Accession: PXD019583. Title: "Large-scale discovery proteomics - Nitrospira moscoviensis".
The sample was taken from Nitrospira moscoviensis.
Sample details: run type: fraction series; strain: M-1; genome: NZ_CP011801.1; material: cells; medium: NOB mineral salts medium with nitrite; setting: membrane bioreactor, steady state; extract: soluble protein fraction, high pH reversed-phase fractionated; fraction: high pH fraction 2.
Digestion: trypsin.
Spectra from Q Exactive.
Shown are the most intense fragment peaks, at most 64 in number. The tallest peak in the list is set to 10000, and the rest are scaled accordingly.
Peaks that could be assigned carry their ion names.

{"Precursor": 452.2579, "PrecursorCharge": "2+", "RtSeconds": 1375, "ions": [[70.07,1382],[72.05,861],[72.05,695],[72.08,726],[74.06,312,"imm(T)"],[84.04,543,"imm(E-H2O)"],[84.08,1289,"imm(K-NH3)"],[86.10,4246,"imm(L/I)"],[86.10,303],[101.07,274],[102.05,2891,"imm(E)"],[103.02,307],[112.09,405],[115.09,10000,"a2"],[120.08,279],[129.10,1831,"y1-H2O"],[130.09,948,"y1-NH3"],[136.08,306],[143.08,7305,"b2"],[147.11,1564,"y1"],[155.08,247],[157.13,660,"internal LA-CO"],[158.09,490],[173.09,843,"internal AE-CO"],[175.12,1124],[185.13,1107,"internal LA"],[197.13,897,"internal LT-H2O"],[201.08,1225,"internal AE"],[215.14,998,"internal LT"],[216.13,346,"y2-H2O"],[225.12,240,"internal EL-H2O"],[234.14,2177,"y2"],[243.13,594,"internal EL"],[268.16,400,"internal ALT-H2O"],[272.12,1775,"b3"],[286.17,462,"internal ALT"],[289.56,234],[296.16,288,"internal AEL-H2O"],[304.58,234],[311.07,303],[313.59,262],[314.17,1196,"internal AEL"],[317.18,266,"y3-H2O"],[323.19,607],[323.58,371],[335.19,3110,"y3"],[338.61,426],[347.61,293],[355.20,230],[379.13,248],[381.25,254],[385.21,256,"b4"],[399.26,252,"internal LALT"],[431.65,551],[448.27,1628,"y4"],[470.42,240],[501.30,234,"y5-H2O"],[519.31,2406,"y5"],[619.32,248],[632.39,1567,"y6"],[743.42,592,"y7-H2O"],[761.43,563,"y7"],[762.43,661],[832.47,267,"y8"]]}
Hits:
1) AAELALTSK (high)
Modifications: none
Elemental formula: C39H70N10O14
Protein's organism: Nitrospira moscoviensis
Neutral mass: 902.501 Da